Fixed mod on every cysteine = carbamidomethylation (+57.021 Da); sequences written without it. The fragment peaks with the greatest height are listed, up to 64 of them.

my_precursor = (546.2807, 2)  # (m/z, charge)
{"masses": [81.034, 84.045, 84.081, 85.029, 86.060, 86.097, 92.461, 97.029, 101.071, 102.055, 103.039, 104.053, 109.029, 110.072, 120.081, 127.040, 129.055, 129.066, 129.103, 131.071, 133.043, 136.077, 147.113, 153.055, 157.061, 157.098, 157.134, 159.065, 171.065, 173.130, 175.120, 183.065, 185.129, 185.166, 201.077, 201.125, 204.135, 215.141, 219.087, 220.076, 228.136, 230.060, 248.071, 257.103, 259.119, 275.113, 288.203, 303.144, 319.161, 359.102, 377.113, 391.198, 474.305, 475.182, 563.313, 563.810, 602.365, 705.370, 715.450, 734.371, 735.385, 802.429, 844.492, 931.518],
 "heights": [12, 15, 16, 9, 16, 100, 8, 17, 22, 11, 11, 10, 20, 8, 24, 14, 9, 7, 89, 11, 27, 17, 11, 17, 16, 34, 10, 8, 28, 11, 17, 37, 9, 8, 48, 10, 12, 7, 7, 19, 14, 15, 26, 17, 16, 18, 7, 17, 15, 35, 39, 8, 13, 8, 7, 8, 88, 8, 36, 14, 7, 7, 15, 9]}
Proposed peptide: CSEIGASVLR, probability 99%
PTMs: only the fixed ones | Elemental formula: C44H78N14O16S | Monoisotopic mass: 1090.5441 Da | Precursor error: +2.5 ppm | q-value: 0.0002
What each peak is: {"86.10": "immonium L/I", "602.37": "y(6)", "377.11": "b(3)", "715.45": "y(7)", "359.10": "b(3)-H2O", "133.04": "a(1)", "248.07": "b(2)", "220.08": "a(2)", "175.12": "y(1)", "844.49": "y(8)", "84.05": "immonium E-H2O", "230.06": "b(2)-H2O", "474.31": "y(4)", "102.06": "immonium E", "931.52": "y(9)", "288.20": "y(2)"}

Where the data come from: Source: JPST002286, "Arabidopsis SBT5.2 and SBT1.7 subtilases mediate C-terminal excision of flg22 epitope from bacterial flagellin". The digesting enzyme was trypsin. Mass spectrometer Q Exactive, fragmentation HCD.